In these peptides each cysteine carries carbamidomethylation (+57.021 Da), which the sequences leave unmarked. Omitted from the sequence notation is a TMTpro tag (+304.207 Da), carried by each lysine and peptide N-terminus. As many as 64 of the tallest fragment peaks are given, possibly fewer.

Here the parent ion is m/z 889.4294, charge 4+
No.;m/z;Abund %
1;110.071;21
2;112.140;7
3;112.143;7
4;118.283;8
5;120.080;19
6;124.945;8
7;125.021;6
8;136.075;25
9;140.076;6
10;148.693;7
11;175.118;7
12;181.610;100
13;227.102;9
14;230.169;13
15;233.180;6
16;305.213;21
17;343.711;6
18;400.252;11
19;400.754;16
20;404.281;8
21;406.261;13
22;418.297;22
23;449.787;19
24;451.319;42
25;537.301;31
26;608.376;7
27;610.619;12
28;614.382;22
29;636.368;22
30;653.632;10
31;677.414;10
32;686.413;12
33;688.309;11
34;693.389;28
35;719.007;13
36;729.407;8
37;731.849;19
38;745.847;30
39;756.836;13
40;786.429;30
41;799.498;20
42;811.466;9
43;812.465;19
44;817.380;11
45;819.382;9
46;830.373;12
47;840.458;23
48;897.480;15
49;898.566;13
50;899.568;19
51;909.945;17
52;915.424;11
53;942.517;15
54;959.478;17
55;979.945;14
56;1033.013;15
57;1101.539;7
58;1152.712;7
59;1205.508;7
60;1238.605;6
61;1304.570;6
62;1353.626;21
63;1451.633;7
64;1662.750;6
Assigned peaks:
y1 451.319
y2 614.382
y3 729.407
y4 786.429
y6 942.517
y13++ 909.945
y14++ 959.478
y15++ 1033.013
y16++ 1101.539
b1 406.261
b2 537.301
b3 636.368
b4 693.389
b5 840.458
b6 897.480
b9 1238.605
b10 1353.626
b11++ 745.847
b12++ 819.382
b15++ 979.945
a3 608.376
a5 812.465
int PE 227.102
H immonium 110.071
F immonium 120.080
Y immonium 136.075
cleaved tag 305.213
ID: TMVGFGPEDDHFVAELTYNYGVGDYK, carrying a sodium ion in place of a proton (+21.982 Da) at an undetermined site
How sure: strong, 90%
Source protein: Glyoxalase domain-containing protein 4 (GLOD4, Q9HC38) | Species: Homo sapiens | Measured neutral mass: 3553.688 Da

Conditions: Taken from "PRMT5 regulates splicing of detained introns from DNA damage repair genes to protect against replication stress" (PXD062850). In terms of species, the sample is from Homo sapiens. The study asks why Merkel cell carcinoma cells are sensitive to PRMT5 inhibition. Cells were treated with a PRMT5 inhibitor for 4, 8 or 12 days and profiled by multiplexed TMT proteomics, alongside CRISPR screening and transcriptome analysis of detained intron splicing. The sample: material: Merkel cell carcinoma cells. The proteins were cleaved with trypsin. Acquisition details: instrument Orbitrap Eclipse, fragmentation HCD.